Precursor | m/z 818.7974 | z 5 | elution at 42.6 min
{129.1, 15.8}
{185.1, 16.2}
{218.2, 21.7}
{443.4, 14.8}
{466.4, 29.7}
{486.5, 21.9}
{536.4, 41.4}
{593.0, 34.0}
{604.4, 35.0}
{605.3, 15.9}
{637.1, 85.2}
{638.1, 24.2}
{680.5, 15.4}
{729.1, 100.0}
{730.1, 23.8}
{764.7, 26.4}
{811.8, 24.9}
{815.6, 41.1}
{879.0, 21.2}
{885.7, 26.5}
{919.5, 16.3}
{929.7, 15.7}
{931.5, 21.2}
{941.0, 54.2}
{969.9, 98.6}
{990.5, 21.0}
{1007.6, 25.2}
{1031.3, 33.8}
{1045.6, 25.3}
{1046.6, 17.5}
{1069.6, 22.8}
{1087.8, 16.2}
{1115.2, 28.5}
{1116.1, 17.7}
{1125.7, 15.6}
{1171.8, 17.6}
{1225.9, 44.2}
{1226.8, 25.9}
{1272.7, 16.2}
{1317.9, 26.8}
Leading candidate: SPKDKEAEADLSFQSFHSTQTDLAPSPGKASDIPSSDAK, good
Chemical formula: C175H273N47O66
Theoretical neutral mass: 4088.9451 Da
Intensity explained: 56%
Bonds covered: 12 of 38
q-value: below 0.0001
Neutral mass: 4088.951 Da
Ions assigned: 218.2: y2; 604.4: y6; 919.5: y9; 990.5: y10; 680.5: y14++; 729.1: y15++; 764.7: y16++; 969.9: y28+++; 1007.6: y29+++; 1069.6: y31+++; 185.1: b2; 443.4: b8++; 536.4: b10++; 593.0: b11++; 1225.9: b22++; 1317.9: b24++; 129.1: y1-H2O; 885.7: b8 or y26-H2O+++; 1272.7: y13 or y25++; 815.6: p-H2O^5; 605.3: y6 iso1

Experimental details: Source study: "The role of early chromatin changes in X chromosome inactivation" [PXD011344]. The sample comes from Mus musculus. Conditions of this sample: strain: TX1072 female embryonic stem cell line or derived clone; material: embryonic stem cell nuclear extract; extract: anti-FLAG immunoprecipitation, on-bead digest. Peptides were produced with trypsin as the protease. Spectra were recorded on Orbitrap Fusion using HCD fragmentation. The fragment scans are low resolution (about ±0.5 m/z).